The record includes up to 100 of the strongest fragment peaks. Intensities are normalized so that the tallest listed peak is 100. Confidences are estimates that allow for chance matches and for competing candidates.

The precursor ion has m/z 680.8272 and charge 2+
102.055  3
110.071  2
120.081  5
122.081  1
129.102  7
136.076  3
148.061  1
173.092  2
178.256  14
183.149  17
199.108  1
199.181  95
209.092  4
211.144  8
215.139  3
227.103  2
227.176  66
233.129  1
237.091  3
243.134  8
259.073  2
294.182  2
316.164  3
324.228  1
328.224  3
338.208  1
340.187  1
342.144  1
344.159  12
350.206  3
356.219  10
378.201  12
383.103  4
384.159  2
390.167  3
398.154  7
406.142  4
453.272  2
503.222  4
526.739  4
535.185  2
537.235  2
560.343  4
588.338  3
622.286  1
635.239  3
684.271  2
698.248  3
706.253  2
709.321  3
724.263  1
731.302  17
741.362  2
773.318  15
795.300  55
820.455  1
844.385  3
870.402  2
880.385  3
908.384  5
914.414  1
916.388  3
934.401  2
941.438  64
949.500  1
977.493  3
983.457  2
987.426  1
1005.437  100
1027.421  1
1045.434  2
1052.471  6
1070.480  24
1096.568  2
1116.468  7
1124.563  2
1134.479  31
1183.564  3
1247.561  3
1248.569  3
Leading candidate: LLEPIPYEFM(ox)A with a sodium ion in place of a proton (+21.982 Da); the site is not settled, probability 90%
From protein: Large ribosomal subunit protein eL21 (RPL21, P46778)
Organism: Homo sapiens
Neutral mass: 1359.640 Da
Annotated peaks: 102.055 immonium E, 120.081 immonium F, 136.076 immonium Y, 173.092 y2-CH4SO, 183.149 int PI-CO, 199.108 int EP-CO, 199.181 a2, 209.092 int EP-H2O, 211.144 int PI, 215.139 int LE-CO, 227.103 int EP, 227.176 b2, 237.091 y2, 243.134 int LE, 328.224 a3, 338.208 b3-H2O, 340.187 int LEP, 356.219 b3, 384.159 y3, 453.272 b4, 535.185 y4, 622.286 int PIPYE(na), 698.248 y5, 706.253 int PYE(na)FM(ox), 731.302 y6-CH4SO, 795.300 y6, 844.385 y7-CH4SO, 908.384 y7, 941.438 y8-CH4SO, 949.500 a8, 977.493 b8, 987.426 y8-H2O, 1005.437 y8, 1070.480 y9-CH4SO, 1096.568 a9, 1116.468 y9-H2O, 1124.563 b9, 1134.479 y9, 1183.564 y10-CH4SO, 1247.561 y10, 1248.569 y10 13C

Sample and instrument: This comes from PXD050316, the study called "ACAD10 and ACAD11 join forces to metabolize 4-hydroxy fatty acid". The biological source of the sample is Homo sapiens. The sample: material: cell lysate affinity pull-down; extract: anti-HA pull-down. The protein sample was treated with Glu-C for digestion. Data were collected with HCD fragmentation on Orbitrap Fusion Lumos.